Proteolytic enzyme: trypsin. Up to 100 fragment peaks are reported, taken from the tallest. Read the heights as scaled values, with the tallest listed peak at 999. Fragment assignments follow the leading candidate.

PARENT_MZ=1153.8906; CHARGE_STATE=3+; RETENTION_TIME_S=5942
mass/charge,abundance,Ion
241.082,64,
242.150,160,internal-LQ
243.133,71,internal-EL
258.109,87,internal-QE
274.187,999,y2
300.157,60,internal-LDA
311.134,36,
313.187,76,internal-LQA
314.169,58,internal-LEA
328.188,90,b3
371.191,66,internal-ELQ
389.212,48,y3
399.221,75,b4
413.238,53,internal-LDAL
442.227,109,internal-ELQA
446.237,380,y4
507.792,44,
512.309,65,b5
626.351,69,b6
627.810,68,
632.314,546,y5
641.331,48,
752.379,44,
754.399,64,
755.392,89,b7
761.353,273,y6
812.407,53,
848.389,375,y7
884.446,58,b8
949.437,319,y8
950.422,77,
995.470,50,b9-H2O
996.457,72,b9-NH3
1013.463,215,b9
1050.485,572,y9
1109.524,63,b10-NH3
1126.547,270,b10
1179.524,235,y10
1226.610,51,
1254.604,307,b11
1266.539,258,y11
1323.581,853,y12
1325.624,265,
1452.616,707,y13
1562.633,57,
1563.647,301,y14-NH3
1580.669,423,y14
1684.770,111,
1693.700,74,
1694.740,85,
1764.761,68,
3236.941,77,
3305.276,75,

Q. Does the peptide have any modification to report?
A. No modifications to list.

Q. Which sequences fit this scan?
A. VLDALNEEELQAQLEAIQEGSETTSEWGDVR (confident, 99%)

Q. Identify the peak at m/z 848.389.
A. m/z 848.389 is labelled y7, which refers to the last 7 residues (SEWGDVR), charge 1+.

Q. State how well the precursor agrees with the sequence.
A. With a calculated m/z of 1153.8848, the error comes to +5.0 ppm.